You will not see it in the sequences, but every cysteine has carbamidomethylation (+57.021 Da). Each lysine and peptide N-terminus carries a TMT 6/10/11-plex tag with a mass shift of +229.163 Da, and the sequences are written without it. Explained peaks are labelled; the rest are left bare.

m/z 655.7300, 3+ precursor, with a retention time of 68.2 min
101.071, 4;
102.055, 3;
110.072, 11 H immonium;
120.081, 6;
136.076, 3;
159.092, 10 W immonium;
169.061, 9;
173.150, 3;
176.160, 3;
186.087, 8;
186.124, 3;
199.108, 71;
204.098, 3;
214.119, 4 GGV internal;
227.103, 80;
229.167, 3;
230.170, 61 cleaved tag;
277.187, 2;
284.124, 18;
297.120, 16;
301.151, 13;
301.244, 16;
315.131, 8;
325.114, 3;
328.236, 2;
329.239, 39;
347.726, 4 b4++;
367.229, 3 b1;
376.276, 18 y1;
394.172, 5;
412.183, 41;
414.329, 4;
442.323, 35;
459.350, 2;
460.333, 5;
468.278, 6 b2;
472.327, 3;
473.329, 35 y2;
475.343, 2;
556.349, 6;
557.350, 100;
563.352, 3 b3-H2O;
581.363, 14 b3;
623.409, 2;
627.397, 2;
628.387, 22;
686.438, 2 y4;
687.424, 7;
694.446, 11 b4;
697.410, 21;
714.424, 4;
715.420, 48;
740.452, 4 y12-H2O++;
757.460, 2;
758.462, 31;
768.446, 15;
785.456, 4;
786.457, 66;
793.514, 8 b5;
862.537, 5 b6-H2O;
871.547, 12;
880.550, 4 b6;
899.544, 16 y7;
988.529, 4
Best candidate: HTIIVSWGGVNVPK
Match confidence: firm, 99%
Molecular formula: C86[13C]8H151N21[15N]2O22; Theoretical neutral mass: 1964.1613 Da; Precursor mass error: +3.5 ppm; Matched intensity: 22%; Backbone bonds with an ion: 10 of 13; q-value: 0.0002; Source protein: Filamin-C (Flnc, Q8VHX6); Neutral mass: 1964.168 Da

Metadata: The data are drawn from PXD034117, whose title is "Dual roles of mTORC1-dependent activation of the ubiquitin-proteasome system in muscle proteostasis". This sample is of Mus musculus origin. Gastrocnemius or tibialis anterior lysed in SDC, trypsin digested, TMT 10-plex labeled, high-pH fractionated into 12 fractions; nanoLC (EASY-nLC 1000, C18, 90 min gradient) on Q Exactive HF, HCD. Experimental condition: material: skeletal muscle. Cleavage enzyme: trypsin. The instrument used was Q Exactive HF.